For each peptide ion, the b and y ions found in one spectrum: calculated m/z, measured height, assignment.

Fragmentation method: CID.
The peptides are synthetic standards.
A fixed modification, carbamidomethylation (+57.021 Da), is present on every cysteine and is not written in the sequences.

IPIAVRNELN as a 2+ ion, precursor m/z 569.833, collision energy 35
211.144 9 b2
246.145 2 y2
324.228 3 b3
372.704 2 y6^2+
395.265 6 b4
447.264 28 b8^2+
464.764 5 y8^2+
489.230 3 y4
494.334 5 b5
503.806 29 b9^2+
513.291 100 y9^2+
645.331 11 y5
650.435 7 b6
744.400 13 y6
764.478 2 b7
815.437 29 y7
893.520 14 b8
928.521 19 y8
1006.604 19 b9
1025.574 5 y9

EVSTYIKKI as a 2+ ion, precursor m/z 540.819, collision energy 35
229.118 11 b2
260.197 33 y2
388.292 33 y3
426.763 100 y7^2+
475.271 100 b8^2+
476.297 33 y8^2+
501.376 33 y4
664.439 33 y5
765.487 22 y6
852.519 100 y7
949.535 22 b8

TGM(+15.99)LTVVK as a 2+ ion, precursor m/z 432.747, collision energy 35
147.113 27 y1
159.076 24 b2
246.181 26 y2
306.112 29 b3
345.250 28 y3
353.712 76 y6^2+
382.223 20 y7^2+
419.196 29 b4
446.297 46 y4
520.244 6 b5
559.381 100 y5
619.312 11 b6
706.417 76 y6
718.380 35 b7
763.438 27 y7

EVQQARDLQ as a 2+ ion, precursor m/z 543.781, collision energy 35
229.118 15 b2
260.160 6 y2
357.177 11 b3
365.696 3 y6^2+
375.187 9 y3
414.204 4 b7^2+
429.725 100 y7^2+
470.746 16 b8^2+
479.259 9 y8^2+
485.235 11 b4
531.289 64 y4
556.273 14 b5
602.326 40 y5
712.374 14 b6
730.384 34 y6
827.401 7 b7
858.443 19 y7
940.485 49 b8